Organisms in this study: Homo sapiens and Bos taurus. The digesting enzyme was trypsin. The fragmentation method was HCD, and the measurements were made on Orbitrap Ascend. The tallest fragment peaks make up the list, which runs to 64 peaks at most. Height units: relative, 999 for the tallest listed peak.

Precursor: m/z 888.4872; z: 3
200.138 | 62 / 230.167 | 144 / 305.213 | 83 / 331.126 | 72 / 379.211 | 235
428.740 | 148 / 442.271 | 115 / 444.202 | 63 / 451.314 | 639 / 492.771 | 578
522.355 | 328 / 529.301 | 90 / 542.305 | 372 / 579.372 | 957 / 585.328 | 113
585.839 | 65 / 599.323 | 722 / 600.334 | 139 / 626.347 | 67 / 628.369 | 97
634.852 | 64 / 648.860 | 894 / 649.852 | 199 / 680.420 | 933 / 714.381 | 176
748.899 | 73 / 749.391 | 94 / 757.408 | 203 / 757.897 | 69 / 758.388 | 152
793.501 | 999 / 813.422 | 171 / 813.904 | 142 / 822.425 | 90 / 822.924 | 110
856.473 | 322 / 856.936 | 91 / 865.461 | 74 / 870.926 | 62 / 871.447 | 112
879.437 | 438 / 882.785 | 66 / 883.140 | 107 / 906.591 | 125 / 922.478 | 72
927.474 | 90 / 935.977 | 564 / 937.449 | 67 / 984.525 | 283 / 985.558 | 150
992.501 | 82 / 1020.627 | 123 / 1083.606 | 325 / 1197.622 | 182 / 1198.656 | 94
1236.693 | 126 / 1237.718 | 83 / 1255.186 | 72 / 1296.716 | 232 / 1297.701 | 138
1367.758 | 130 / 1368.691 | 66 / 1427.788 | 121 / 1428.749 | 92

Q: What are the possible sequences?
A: (tmtpro)-HSVEVQVNVMSENILTGAK(tmtpro) [0.99]

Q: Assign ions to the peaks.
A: 451.314: y1, 522.355: y2, 579.372: y3, 680.420: y4, 793.501: y5, 906.591: y6, 1020.627: y7, 1236.693: y9, 1367.758: y10, 442.271: b1, 529.301: b2, 628.369: b3, 757.408: b4, 379.211: b4++, 856.473: b5, 428.740: b5++, 984.525: b6, 492.771: b6++, 1083.606: b7, 542.305: b7++, 1197.622: b8, 599.323: b8++, 1296.716: b9, 648.860: b9++, 714.381: b10++, 757.897: b11++, 822.425: b12++, 879.437: b13++, 935.977: b14++, 992.501: b15++, 748.899: b11-H2O++, 749.391: b11-NH3++, 813.422: b12-H2O++, 813.904: b12-NH3++, 870.926: b13-NH3++, 927.474: b14-NH3++, 444.202: SENI internal, 305.213: intact tag, 822.924: b12++ isotope

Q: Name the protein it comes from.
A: Cytosolic acyl coenzyme A thioester hydrolase (ACOT7, O00154, Homo sapiens), residues 134 to 152.

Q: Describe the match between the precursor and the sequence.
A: Calc. m/z 888.4943, error -7.9 ppm.